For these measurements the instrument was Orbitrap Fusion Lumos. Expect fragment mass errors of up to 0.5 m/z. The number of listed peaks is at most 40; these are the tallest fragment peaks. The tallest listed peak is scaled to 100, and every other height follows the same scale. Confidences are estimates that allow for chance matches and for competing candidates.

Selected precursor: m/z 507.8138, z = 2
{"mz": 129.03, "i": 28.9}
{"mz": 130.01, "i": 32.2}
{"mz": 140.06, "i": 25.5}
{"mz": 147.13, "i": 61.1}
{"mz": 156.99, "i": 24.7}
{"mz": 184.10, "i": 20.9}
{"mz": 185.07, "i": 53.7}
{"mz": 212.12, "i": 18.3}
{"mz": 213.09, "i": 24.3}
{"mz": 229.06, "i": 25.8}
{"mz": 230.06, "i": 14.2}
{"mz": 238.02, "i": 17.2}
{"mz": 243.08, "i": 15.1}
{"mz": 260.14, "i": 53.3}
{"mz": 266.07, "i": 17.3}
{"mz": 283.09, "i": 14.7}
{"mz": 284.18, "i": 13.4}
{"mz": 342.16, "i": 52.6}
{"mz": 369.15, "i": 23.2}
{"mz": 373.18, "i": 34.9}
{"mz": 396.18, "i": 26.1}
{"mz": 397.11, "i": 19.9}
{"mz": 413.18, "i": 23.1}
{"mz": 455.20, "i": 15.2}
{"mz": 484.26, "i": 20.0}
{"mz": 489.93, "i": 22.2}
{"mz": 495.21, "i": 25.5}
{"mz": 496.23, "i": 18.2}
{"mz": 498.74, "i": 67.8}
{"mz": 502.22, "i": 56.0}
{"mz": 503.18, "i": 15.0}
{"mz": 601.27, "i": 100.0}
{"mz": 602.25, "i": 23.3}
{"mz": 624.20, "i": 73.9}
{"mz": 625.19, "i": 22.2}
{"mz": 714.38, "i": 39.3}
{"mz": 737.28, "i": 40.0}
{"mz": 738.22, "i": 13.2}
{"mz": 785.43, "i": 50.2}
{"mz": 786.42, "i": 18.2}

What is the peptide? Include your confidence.
QTLEK(+42.01)IIK [90%]; alternatively QTLK(+42.01)EIIK [5%]
The peaks leave doubt about the order of one residue pair.

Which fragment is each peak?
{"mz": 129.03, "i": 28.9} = y1-H2O+
{"mz": 130.01, "i": 32.2} = none
{"mz": 140.06, "i": 25.5} = none
{"mz": 147.13, "i": 61.1} = y1+
{"mz": 156.99, "i": 24.7} = none
{"mz": 184.10, "i": 20.9} = none
{"mz": 185.07, "i": 53.7} = none
{"mz": 212.12, "i": 18.3} = b2-H2O+
{"mz": 213.09, "i": 24.3} = b2-NH3+
{"mz": 229.06, "i": 25.8} = none
{"mz": 230.06, "i": 14.2} = none
{"mz": 238.02, "i": 17.2} = none
{"mz": 243.08, "i": 15.1} = y2-NH3+
{"mz": 260.14, "i": 53.3} = y2+
{"mz": 266.07, "i": 17.3} = none
{"mz": 283.09, "i": 14.7} = none
{"mz": 284.18, "i": 13.4} = none
{"mz": 342.16, "i": 52.6} = none
{"mz": 369.15, "i": 23.2} = none
{"mz": 373.18, "i": 34.9} = y3+
{"mz": 396.18, "i": 26.1} = none
{"mz": 397.11, "i": 19.9} = none
{"mz": 413.18, "i": 23.1} = none
{"mz": 455.20, "i": 15.2} = b4-NH3+
{"mz": 484.26, "i": 20.0} = none
{"mz": 489.93, "i": 22.2} = none
{"mz": 495.21, "i": 25.5} = none
{"mz": 496.23, "i": 18.2} = none
{"mz": 498.74, "i": 67.8} = precursor-H2O++
{"mz": 502.22, "i": 56.0} = none
{"mz": 503.18, "i": 15.0} = none
{"mz": 601.27, "i": 100.0} = none
{"mz": 602.25, "i": 23.3} = none
{"mz": 624.20, "i": 73.9} = b5-H2O+
{"mz": 625.19, "i": 22.2} = b5-H2O+ M+1
{"mz": 714.38, "i": 39.3} = none
{"mz": 737.28, "i": 40.0} = b6-H2O+
{"mz": 738.22, "i": 13.2} = b6-H2O+ M+1
{"mz": 785.43, "i": 50.2} = y6+
{"mz": 786.42, "i": 18.2} = y6+ M+1

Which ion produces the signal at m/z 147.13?
Identity of m/z 147.13: y1+ - the last residue (K), charge 1+.